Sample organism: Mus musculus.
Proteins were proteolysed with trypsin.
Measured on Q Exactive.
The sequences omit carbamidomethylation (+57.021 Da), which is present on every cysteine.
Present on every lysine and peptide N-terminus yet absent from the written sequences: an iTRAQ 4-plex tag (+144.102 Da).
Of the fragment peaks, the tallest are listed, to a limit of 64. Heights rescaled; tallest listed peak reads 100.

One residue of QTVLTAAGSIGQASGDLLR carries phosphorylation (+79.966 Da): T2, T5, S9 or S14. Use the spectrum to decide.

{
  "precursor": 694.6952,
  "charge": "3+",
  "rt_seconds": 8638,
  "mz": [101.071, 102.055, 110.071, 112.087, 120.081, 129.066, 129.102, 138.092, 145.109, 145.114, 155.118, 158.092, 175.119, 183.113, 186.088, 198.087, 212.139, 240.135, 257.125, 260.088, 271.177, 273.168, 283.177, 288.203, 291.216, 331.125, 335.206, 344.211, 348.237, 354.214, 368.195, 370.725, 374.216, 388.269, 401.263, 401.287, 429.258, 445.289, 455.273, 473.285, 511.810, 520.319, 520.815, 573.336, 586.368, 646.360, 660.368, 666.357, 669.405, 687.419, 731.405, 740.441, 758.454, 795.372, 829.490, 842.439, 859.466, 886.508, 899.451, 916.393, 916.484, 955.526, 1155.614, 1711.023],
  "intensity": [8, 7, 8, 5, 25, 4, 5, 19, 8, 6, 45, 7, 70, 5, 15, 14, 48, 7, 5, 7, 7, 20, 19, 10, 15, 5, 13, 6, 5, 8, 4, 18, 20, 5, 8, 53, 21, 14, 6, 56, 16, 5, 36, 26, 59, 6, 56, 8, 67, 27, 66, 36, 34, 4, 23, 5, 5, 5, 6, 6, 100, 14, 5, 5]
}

Site: S9. Peptide: QTVLTAAGS(+79.97)IGQASGDLLR. b5 at 687.419, b6 at 758.454 and b7 at 829.490: consistent with S9, not with T5. A modification at S9 accounts for y6 at 660.368, y7 at 731.405 and y9 at 916.484, whereas one at S14 does not. The assignment to S9 agrees with b3 at 473.285, b4 at 586.368 and b6 at 758.454, while the assignment to T2 does not.

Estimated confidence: very strong
Matched peaks: 101.071 [Q immonium]; 112.087 [R-NH3 immonium]; 129.066 [int(AG)]; 145.109 [whole tag]; 158.092 [y1-NH3]; 175.119 [y1]; 186.088 [int(GQ)]; 257.125 [int(GQA)]; 260.088 [int(SGD)]; 271.177 [y2-NH3]; 273.168 [b1]; 288.203 [y2]; 331.125 [int(ASGD)]; 374.216 [b2]; 401.287 [y3]; 445.289 [a3]; 455.273 [b3-H2O]; 473.285 [b3]; 573.336 [y5]; 586.368 [b4]; 660.368 [y6]; 669.405 [b5-H2O]; 687.419 [b5]; 731.405 [y7]; 740.441 [b6-H2O]; 758.454 [b6]; 829.490 [b7]; 842.439 [y8-NH3]; 859.466 [y8]; 886.508 [b8]; 899.451 [y9-NH3]; 916.484 [y9]; 955.526 [b9-H3PO4]; 1155.614 [y12-H3PO4]